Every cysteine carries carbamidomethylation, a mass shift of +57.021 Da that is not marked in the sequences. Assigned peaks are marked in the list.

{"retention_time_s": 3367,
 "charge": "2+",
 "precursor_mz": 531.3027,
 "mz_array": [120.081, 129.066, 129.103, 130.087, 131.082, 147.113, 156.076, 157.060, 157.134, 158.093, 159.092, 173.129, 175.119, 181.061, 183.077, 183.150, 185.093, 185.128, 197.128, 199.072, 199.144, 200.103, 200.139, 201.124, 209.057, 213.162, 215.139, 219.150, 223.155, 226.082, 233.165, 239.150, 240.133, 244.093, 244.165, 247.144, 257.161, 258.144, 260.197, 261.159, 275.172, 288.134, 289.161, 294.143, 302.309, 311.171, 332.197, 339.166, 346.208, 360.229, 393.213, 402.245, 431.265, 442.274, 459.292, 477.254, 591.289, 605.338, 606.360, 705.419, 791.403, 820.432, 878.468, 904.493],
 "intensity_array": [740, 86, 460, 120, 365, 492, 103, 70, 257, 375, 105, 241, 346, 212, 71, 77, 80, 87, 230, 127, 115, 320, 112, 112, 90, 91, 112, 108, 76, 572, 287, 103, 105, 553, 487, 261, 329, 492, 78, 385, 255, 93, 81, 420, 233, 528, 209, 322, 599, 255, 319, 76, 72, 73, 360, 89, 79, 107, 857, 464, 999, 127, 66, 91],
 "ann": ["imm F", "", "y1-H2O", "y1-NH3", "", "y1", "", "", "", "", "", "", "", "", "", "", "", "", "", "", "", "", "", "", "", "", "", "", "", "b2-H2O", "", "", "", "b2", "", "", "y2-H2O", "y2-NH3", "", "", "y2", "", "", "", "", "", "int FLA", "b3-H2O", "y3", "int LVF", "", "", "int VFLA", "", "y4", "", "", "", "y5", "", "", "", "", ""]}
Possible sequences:
  ENLVFLAQK: firm, 99%
Calculated monoisotopic mass: 1060.5917 Da
Intensity explained: 41%
Cleavages seen: 6 of 8
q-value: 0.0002
Neutral mass: 1060.591 Da
Order not shown by the fragments: E1-N2, L3-V4

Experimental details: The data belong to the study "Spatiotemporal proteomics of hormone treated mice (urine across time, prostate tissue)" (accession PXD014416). Material from Mus musculus was analysed. Sample conditions: material: prostate; treatment: untreated; time: 8 weeks. Digest: trypsin. Acquisition: HCD on Q Exactive.